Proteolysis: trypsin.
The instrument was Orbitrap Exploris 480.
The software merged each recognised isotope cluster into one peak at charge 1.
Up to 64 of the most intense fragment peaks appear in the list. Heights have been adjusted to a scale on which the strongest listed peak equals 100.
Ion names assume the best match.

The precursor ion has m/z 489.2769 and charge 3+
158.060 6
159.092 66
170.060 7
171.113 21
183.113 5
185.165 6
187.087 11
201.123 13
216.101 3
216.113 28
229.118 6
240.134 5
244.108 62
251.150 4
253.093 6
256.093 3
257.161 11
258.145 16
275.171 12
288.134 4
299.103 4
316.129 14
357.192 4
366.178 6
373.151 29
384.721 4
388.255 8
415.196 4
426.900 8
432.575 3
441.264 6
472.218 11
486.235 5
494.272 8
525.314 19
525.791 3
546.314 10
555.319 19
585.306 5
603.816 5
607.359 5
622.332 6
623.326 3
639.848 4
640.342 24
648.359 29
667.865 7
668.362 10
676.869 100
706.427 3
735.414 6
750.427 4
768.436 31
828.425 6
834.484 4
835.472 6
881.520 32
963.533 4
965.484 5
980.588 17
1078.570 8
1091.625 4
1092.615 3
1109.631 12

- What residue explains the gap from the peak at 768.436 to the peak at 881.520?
  They sit 113.084 apart, and that matches leucine or isoleucine (L/I) (residue mass 113.084).

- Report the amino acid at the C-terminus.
  K, that is, lysine.

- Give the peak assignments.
    159.092 imm. W
  171.113 b2
  201.123 int EV-CO
  216.113 int GW-CO
  229.118 int EV
  244.108 int GW
  251.150 int HL
  253.093 int DH
  257.161 y2-H2O
  258.145 y2-NH3
  275.171 y2
  288.134 int WE-CO
  316.129 int WE
  357.192 b3
  366.178 int DHL
  373.151 int GWE
  384.721 y6++
  388.255 y3
  415.196 int WEV
  432.575 y10+++
  441.264 y7++
  472.218 int GWEV
  486.235 b4
  494.272 int IKDH
  525.314 y4
  546.314 y9-H2O++
  555.319 y9++
  585.306 b5
  622.332 y5-H2O
  639.848 y10-NH3++
  640.342 y5
  648.359 y10++
  667.865 y11-H2O++
  668.362 y11-NH3++
  676.869 y11++
  750.427 y6-H2O
  768.436 y6
  881.520 y7
  980.588 y8
  1078.570 b9
  1091.625 y9-H2O
  1109.631 y9

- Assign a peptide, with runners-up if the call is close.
  LGWEVIKDHLQK (prob. 0.99)